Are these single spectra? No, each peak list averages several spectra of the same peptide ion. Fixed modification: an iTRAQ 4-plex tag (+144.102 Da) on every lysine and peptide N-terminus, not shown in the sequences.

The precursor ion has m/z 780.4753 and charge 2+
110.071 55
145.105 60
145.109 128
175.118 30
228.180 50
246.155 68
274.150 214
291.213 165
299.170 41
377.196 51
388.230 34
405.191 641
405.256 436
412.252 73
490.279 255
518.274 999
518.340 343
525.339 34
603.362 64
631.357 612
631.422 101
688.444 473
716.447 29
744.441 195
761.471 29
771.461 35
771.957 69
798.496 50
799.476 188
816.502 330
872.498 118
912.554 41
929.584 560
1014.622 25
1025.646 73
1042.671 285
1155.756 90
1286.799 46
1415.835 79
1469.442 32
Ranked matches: {"EMIILQGIINK": 0.99}
PTMs: only the fixed ones
Elemental formula: C65[13C]6H126N16[15N]2O18S
Calculated monoisotopic mass: 1558.9360 Da
Cleavages seen: 10 of 10
Order not fixed by the main ion series: none
Fragment annotation: cleaved tag at 145.109, a1 at 246.155, b1 at 274.150, y1 at 291.213, int(LQG) at 299.170, a2 at 377.196, y2-NH3 at 388.230, b2 at 405.191, y2 at 405.256, int(ILQG) at 412.252, a3 at 490.279, b3 at 518.274, y3 at 518.340, a4 at 603.362, b4 at 631.357, y4 at 631.422, y5 at 688.444, a5 at 716.447, b5 at 744.441, precursor-H2O++ at 771.461, precursor-NH3++ at 771.957, y6-NH3 at 799.476, y6 at 816.502, b6 at 872.498, y7-NH3 at 912.554, y7 at 929.584, y8-NH3 at 1025.646, y8 at 1042.671, y9 at 1155.756, y10 at 1286.799

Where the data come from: Organism(s): Plasmodium falciparum. The fragmentation method was HCD.